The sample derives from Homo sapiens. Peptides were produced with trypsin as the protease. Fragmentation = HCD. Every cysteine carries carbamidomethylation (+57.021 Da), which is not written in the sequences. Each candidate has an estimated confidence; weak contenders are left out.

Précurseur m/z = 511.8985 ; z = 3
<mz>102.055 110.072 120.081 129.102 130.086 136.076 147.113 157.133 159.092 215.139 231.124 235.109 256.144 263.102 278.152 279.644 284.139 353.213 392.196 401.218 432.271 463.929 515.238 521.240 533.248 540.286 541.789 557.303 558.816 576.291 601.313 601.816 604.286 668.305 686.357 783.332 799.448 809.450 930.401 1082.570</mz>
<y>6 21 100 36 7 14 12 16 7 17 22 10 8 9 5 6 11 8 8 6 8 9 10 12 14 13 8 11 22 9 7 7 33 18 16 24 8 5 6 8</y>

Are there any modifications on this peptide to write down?
Yes, specifically oxidation on M2.

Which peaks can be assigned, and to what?
147.113	y1
278.152	y2
392.196	y3
521.240	y4
668.305	y5
783.332	y6
930.401	y7
533.248	b5
604.286	b6
129.102	y1-H2O
130.086	y1-NH3
515.238	b5-H2O
540.286	b6-CH4SO
576.291	a6
235.109	int FD-CO
263.102	int FD
102.055	imm(E)
120.081	imm(F)

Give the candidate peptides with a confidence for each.
RM(ox)AGTAFDFENMK (secure, 99%)

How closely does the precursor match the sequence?
The theoretical value, m/z 511.8990, yields a relative error of -1.0 ppm.

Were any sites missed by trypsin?
Uncut after R1; total 1.

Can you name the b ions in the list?
b5 and b6.

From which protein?
Rab GDP dissociation inhibitor alpha (GDI1, P31150), residues 423 to 435.